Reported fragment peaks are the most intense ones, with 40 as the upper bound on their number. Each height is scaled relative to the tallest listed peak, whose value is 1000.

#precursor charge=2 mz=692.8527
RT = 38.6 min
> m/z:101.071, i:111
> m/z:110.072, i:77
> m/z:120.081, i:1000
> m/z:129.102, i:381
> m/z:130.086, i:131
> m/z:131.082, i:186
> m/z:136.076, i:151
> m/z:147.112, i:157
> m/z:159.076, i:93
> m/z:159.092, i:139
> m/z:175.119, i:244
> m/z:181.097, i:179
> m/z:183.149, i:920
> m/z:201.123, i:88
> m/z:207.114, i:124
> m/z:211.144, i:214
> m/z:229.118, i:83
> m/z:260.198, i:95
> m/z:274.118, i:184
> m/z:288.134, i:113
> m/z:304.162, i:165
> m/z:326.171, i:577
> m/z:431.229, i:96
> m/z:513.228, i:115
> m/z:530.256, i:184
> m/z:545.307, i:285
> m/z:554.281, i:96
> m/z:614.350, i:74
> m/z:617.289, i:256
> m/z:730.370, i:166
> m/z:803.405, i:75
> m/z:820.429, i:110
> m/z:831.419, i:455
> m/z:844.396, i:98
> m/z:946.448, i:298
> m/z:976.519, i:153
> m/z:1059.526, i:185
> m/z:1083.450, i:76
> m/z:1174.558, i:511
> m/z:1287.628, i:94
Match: PIDLDTLSPEER [99%]
PTMs: none | Chemical formula: C59H97N15O23 | Matched intensity: 52% | Protein: Large ribosomal subunit protein mL55 (MRPL55, Q7Z7F7) | Organism: Homo sapiens | Measured neutral mass: 1383.691 Da | Specificity: one end was not made by the enzyme
Fragment matches: a2 at 183.149, b3 at 326.171, y10 at 1174.558, y7 at 831.419, y8 at 946.448, y5 at 617.289, y1 at 175.119, b2 at 211.144, y9 at 1059.526, y4 at 530.256, y6 at 730.370, y2 at 304.162, y4-NH3 at 513.228, b5 at 554.281, internal LS at 201.123, internal ID at 229.118

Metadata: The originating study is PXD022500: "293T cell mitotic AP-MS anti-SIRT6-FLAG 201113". The sample was taken from Homo sapiens. The sample: strain: HEK293T; material: cells; treatment: paclitaxel (mitotic arrest); time: mitosis; medium: DMEM with 10% fetal bovine serum; extract: anti-FLAG immunoprecipitation, in-gel digest. The protein sample was treated with trypsin for digestion. Fragmentation by HCD; spectra measured on Q Exactive HF.